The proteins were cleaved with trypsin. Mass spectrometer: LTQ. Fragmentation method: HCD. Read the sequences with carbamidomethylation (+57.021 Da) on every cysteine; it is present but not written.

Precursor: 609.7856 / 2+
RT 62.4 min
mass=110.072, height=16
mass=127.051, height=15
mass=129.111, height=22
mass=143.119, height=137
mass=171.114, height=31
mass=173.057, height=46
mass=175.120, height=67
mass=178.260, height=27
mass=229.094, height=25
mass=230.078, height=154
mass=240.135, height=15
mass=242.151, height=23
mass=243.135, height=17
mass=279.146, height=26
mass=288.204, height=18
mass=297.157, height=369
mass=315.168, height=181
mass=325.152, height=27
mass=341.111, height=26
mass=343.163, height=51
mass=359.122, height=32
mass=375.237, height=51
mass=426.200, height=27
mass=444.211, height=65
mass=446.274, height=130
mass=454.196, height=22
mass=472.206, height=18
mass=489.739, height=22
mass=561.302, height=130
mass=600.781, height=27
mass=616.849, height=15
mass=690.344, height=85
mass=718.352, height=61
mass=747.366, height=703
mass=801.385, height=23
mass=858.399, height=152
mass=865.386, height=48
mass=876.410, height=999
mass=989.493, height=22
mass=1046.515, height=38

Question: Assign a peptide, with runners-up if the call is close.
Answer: GDGIEGEDASLR (near certain)

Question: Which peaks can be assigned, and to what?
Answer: 876.410 [y8+], 747.366 [y7+], 315.168 [a4+], 230.078 [b3+], 858.399 [y8-H2O+], 143.119 [internal-GI-CO], 446.274 [y4+], 561.302 [y5+], 690.344 [y6+], 175.120 [y1+], 444.211 [a5+], 343.163 [b4+], 375.237 [y3+], 173.057 [b2+], 1046.515 [y10+], 171.114 [internal-GI], 600.781 [prec-H2O++], 325.152 [b4-H2O+], 454.196 [b5-H2O+], 989.493 [y9+], 472.206 [b5+], 288.204 [y2+], 243.135 [internal-IE]